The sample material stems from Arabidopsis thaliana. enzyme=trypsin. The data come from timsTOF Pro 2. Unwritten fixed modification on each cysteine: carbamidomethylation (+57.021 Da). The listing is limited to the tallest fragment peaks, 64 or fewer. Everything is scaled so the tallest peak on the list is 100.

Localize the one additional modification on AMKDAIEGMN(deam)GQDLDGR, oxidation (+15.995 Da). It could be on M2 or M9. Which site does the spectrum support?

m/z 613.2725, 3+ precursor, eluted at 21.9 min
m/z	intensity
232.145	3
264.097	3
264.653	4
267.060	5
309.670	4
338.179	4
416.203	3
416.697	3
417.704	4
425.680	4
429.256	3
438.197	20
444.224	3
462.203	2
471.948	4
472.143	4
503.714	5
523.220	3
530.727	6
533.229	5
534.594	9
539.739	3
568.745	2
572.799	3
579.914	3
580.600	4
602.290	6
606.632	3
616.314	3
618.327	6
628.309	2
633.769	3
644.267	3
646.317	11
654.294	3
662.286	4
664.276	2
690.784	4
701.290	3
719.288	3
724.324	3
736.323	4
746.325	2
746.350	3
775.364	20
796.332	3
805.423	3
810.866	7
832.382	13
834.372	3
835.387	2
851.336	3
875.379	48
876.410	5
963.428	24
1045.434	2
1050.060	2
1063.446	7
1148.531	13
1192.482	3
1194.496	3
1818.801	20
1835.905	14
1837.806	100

The peptide is AM(ox)KDAIEGMN(deam)GQDLDGR, with the modification on M2. Judged by b6 at 646.317, b7 at 775.364 and b8 at 832.382, the fit is to M2 and not to M9.

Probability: 0.85
Other contenders: AM(ox)KDAIEGMNGQ(deam)DLDGR (confidence 0.05)
Fragment annotation, taking the likeliest candidate: 232.145 -> y2, 416.697 -> b8^2, 438.197 -> y8^2, 462.203 -> b4, 503.714 -> y9^2, 523.220 -> y10-18^2, 530.727 -> b10-18^2, 533.229 -> b5, 539.739 -> b10^2, 618.327 -> a6, 628.309 -> b6-18, 646.317 -> b6, 746.325 -> b14^2, 775.364 -> b7, 832.382 -> b8, 875.379 -> y8, 963.428 -> b9, 1045.434 -> y10-18, 1063.446 -> y10, 1192.482 -> y11, 1837.806 -> p